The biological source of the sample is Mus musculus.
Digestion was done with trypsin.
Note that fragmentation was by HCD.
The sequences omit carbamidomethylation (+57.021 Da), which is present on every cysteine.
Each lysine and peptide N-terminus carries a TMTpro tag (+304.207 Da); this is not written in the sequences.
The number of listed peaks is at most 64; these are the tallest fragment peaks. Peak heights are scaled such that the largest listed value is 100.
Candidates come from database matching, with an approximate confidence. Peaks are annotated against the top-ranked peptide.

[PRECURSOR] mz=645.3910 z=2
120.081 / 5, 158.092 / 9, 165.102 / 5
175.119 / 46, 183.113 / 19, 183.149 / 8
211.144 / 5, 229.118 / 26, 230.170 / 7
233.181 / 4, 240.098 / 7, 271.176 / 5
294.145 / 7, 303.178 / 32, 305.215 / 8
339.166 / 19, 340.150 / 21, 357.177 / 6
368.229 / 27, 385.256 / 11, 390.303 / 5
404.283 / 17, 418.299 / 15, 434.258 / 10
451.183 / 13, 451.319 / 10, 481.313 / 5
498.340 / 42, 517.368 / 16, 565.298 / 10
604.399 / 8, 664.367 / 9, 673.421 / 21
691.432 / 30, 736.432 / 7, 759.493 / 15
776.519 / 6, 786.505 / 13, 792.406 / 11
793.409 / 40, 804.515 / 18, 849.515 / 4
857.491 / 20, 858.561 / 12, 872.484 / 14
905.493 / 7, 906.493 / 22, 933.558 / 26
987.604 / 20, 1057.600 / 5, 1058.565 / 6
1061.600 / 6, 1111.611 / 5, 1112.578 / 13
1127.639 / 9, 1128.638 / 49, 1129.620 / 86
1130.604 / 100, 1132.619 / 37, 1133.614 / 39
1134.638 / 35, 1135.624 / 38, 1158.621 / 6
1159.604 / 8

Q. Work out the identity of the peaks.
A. 175.119: y1 +R | 303.178: y2 +Q | 872.484: y7 | 418.299: b1 +I | 517.368: b2 +V | 759.493: b4 +EL | 858.561: b5 +V | 987.604: b6 +E | 158.092: y1-NH3 | 390.303: a1 | 305.215: tag ion

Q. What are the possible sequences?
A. IVELVEQR [0.98]

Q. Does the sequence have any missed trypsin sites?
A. None.